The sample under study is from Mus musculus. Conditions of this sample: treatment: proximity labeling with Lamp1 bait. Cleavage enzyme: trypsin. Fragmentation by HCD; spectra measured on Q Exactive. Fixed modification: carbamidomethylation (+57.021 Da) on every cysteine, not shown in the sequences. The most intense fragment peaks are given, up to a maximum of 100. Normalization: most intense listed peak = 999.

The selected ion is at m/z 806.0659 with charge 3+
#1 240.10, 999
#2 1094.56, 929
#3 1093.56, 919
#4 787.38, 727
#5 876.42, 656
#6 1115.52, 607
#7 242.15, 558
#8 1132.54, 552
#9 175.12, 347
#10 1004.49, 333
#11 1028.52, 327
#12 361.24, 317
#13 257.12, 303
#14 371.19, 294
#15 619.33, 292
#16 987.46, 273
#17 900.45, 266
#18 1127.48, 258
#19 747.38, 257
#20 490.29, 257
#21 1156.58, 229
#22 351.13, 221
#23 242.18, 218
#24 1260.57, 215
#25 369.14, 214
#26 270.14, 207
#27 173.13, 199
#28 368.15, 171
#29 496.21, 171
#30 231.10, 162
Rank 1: LKEAEESLQQQQQEQEETLK
Posterior probability: 0.99
Modified residues: none; Theoretical neutral mass: 2415.1765 Da; Error: -0.3 ppm; Explained intensity: 55%; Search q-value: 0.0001; From protein: GRIP1-associated protein 1 (Gripap1, Q8VD04); Location: 494-513; Species: Mus musculus; Measured neutral mass: 2415.176 Da
Marked peaks: int ET at 231.10, int LQ at 242.15, b2+ at 242.18, int QQ at 257.12, y3+ at 361.24, y4+ at 490.29, y5+ at 619.33, y6+ at 747.38, b7+ at 787.38, y7+ at 876.42, b8+ at 900.45, y8-NH3+ at 987.46, y8+ at 1004.49, b9+ at 1028.52, y9-NH3+ at 1115.52, y9+ at 1132.54, b10+ at 1156.58